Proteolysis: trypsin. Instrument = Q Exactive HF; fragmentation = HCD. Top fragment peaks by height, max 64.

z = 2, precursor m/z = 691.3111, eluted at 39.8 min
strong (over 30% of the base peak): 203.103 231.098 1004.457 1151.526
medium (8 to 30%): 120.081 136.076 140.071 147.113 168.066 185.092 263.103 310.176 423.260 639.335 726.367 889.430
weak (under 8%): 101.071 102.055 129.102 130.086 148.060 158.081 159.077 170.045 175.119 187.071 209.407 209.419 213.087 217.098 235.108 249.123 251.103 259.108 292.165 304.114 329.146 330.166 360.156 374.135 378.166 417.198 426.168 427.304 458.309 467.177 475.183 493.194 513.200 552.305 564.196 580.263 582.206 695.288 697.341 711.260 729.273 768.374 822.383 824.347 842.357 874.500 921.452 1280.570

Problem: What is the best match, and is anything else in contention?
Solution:
* TEFDYSSEIYK (secure, 99%)

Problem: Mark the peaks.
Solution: 147.113 y1, 310.176 y2, 423.260 y3, 552.305 y4, 639.335 y5, 726.367 y6, 889.430 y7, 1004.457 y8, 1151.526 y9, 1280.570 y10, 231.098 b2, 378.166 b3, 493.194 b4, 129.102 y1-H2O, 130.086 y1-NH3, 292.165 y2-H2O, 213.087 b2-H2O, 360.156 b3-H2O, 475.183 b4-H2O, 203.103 a2, 235.108 internal FD-CO, 251.103 internal YS, 263.103 internal FD, 304.114 internal SSE, 330.166 internal SEI, 417.198 internal SSEI, 426.168 internal FDY, 467.177 internal YSSE, 513.200 internal FDYS, 102.055 imm(E), 120.081 imm(F), 136.076 imm(Y)

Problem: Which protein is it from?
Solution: Aldehyde decarbonylase (sll0208, Q55688), residues 8 to 18.

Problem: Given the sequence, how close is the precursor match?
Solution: The calculated m/z is 691.3115, so the error is -0.6 ppm.

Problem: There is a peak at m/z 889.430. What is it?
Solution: The m/z 889.430 peak is y7, meaning the last 7 residues (YSSEIYK), charge 1+.